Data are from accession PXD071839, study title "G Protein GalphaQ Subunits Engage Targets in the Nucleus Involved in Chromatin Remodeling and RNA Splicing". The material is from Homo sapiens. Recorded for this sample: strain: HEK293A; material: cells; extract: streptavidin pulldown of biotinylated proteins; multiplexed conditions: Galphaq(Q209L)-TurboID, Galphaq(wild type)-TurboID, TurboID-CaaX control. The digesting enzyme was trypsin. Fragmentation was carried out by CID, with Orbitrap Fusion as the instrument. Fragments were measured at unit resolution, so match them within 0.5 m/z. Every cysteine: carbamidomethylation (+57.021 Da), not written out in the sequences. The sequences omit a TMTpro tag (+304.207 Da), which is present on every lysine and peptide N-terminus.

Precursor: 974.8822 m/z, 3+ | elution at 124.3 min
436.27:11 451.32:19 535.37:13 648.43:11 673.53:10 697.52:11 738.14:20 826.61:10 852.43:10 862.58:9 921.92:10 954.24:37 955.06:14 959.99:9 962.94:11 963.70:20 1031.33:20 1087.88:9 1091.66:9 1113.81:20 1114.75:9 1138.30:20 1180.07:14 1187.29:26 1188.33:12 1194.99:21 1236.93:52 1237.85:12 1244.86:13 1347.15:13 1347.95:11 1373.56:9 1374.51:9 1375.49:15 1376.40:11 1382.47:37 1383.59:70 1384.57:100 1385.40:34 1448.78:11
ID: MVLTLTQQNDESKEFVK
Posterior probability: 99%
Not ruled out: none close
Elemental formula: C111[13C]21H219N25[15N]6O39S
Precursor mass error: -3.6 ppm
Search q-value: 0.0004
Measured neutral mass: 2921.625 Da
Order not shown by the fragments: N9-D10, S12-K13
Identified fragments:
436.27,b1
451.32,y1
535.37,b2
648.43,b3
673.53,y6^2
697.52,y3
738.14,y7^2
826.61,y4
852.43,y9^2
862.58,b5
963.70,b6
1031.33,y12^2
1087.88,y13^2
1091.66,b7
1113.81,b14^2
1138.30,y14^2
1187.29,b15^2
1194.99,y15^2
1236.93,b16^2
1448.78,b10